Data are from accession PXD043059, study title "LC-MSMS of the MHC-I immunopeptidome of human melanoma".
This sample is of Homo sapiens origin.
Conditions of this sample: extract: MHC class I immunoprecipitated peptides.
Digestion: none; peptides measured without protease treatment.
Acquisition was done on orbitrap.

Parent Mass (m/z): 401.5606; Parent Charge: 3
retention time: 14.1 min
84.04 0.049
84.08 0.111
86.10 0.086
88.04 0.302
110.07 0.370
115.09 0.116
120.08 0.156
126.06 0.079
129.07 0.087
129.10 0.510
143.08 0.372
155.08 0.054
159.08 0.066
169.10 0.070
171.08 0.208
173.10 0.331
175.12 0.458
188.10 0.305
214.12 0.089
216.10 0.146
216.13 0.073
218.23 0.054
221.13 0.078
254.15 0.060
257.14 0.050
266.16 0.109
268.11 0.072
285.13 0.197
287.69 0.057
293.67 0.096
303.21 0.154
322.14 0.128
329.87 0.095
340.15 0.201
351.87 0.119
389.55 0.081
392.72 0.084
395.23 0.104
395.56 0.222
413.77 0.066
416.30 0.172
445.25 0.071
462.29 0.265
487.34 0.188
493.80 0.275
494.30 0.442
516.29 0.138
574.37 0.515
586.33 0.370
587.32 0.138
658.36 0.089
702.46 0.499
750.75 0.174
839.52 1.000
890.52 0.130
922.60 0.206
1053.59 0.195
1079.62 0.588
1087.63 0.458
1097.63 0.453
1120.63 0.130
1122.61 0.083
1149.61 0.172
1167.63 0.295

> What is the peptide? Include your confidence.
#1 NTPAM[+15.9949]KQIKR (95%)

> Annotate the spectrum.
  84.04 Q-NH3 immonium
  84.08 K-NH3 immonium
  86.10 L/I immonium
  175.12 y1
  188.10 a2
  216.10 b2
  303.21 y2
  329.87 y8^3+
  395.56 prec-H2O^3+
  416.30 y3
  462.29 y8-CH4SO^2+
  494.30 y8^2+
  890.52 y7
Probably mixed in: NTFHKSAIKR (3+), giving y4 487.34, y5 574.37, y6 702.46, y7 839.52